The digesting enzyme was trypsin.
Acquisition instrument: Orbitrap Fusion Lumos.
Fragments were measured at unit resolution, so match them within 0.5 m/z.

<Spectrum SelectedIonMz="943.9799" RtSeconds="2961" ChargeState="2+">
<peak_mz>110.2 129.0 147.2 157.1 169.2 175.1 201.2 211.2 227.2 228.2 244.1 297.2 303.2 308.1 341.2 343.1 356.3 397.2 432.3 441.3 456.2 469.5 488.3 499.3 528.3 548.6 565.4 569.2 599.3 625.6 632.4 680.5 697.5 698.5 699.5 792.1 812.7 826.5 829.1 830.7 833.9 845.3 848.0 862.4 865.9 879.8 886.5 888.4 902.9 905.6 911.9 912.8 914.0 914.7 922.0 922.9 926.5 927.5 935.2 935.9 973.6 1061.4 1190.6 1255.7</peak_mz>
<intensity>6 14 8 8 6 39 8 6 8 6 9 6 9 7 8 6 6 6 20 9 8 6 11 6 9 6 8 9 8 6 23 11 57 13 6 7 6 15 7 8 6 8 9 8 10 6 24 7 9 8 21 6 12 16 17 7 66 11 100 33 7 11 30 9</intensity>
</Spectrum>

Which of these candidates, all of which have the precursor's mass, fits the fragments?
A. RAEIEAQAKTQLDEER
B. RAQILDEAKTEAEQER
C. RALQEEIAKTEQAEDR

B. Looking at matched b and y ions, we get 8 for A, 15 for B and 11 for C.

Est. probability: 0.99
Peak annotations:
129.0	a1
157.1	y1-H2O
175.1	y1
211.2	b2-NH3
228.2	b2
356.3	b3
432.3	y3
441.3	a4
469.5	b4
565.4	b5-NH3
632.4	y5
680.5	b6-NH3
697.5	b6
698.5	b6+i
826.5	b7
830.7	y14(2+)
862.4	y7
865.9	y15(2+)
935.2	prec-H2O(2+)
935.9	prec-NH3(2+)
973.6	y8-NH3
1190.6	y10
1255.7	b11